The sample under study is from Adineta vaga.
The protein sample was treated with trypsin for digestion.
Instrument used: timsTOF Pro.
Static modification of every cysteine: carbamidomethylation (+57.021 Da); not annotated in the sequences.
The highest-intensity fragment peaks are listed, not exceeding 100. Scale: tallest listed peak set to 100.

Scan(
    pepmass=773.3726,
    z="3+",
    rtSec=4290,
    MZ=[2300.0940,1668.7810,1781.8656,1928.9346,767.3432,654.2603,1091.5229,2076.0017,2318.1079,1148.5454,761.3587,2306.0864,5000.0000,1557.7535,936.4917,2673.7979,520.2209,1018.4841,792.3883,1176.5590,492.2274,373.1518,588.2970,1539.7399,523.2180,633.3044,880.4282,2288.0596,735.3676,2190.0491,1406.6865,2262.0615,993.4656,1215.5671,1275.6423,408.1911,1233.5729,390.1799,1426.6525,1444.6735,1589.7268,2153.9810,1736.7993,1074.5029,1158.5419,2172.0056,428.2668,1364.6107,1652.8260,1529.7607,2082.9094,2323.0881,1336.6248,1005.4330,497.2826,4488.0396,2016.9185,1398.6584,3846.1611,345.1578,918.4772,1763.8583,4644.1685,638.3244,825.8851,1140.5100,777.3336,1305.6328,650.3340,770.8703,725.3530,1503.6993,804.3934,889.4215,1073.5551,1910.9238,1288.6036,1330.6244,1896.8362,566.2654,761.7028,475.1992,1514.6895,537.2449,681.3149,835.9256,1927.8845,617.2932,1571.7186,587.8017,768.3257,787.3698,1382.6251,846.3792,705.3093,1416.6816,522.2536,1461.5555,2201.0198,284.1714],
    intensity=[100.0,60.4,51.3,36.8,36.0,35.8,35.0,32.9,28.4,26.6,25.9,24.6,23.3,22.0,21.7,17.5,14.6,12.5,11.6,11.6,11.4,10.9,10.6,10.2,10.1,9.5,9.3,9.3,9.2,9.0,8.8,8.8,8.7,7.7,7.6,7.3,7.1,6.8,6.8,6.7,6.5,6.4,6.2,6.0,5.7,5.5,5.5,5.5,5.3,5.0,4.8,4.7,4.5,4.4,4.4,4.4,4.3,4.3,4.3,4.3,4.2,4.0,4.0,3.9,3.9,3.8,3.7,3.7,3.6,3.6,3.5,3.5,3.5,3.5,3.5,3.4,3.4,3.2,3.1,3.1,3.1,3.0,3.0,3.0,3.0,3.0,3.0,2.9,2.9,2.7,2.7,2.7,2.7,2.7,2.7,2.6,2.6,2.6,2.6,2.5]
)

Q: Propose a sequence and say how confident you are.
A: QNFFLFDMTTHPLNDNVHK, 99%

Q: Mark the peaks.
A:
284.1714: y2+
497.2826: y4+
936.4917: y8+
1073.5551: y9+
587.8017: y10++
1275.6423: y11+
638.3244: y11++
1406.6865: y12+
761.3587: y13++
1668.7810: y14+
1781.8656: y15+
1928.9346: y16+
2076.0017: y17+
2190.0491: y18+
390.1799: b3+
537.2449: b4+
650.3340: b5+
1382.6251: b11+
2172.0056: b18+
918.4772: y8-H2O+
1503.6993: y13-H2O+
825.8851: y14-H2O++
1763.8583: y15-H2O+
1910.9238: y16-H2O+
373.1518: b3-NH3+
520.2209: b4-NH3+
633.3044: b5-NH3+
1364.6107: b11-H2O+
2016.9185: b17-H2O+
2153.9810: b18-H2O+
2318.1079: prec+